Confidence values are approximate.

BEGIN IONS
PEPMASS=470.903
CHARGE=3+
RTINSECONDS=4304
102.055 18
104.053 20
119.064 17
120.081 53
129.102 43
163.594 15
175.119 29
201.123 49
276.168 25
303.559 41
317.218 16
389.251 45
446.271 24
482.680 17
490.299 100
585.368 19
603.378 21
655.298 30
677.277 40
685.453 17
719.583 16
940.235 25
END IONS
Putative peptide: SPFETDMLTLTR
Estimated probability: 0.99
Bond coverage: 6 of 11 | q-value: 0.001 | Protein's organism: Bos taurus | Order not shown by the fragments: S1-D6
What each peak is: [(102.06, "imm. E"), (104.05, "imm. M"), (120.08, "imm. F"), (175.12, "y1"), (276.17, "y2"), (389.25, "y3"), (490.30, "y4"), (585.37, "y5-H2O"), (603.38, "y5"), (677.28, "b6")]

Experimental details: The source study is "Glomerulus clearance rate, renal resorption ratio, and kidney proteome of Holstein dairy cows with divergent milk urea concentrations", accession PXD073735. The sample was sourced from Bos taurus. Conditions of this sample: strain: German Holstein; material: kidney cortex and medulla; medium: total mixed ration, 15% crude protein. The sample was digested using trypsin. Data acquired on Q Exactive HF.